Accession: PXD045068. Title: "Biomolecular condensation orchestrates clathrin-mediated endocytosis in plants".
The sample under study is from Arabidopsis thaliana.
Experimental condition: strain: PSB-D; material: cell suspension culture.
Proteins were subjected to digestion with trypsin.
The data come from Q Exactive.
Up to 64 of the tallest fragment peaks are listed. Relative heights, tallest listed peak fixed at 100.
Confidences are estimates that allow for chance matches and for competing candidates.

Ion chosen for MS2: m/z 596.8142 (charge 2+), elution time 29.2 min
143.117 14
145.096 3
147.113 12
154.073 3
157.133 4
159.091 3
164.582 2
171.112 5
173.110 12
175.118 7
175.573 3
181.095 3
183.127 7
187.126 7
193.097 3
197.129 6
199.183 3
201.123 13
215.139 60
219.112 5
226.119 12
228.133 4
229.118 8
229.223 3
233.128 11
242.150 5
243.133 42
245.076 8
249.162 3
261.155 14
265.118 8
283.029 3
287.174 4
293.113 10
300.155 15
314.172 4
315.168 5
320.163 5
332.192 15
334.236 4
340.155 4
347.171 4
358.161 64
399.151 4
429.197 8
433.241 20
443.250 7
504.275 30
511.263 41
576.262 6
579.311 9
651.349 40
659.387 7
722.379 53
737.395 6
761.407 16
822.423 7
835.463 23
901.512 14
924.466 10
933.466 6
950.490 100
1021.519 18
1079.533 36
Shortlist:
1) IEDLAFATANK [high]
Mods: none
Mass error: +0.2 ppm
Backbone bonds with an ion: 10 of 10
Neutral mass: 1191.614 Da
Order taken from the database: none
Annotated peaks: 950.490 (y9), 358.161 (b3), 215.139 (a2), 722.379 (y7), 243.133 (b2), 651.349 (y6), 1079.533 (y10), 504.275 (y5), 835.463 (y8), 433.241 (y4), 300.155 (internal DLA), 332.192 (y3), 261.155 (y2), 201.123 (internal DL-28), 147.113 (y1), 245.076 (internal ED), 229.118 (internal DL), 429.197 (internal EDLA), 933.466 (y9-17), 219.112 (internal AF), 315.168 (y3-17)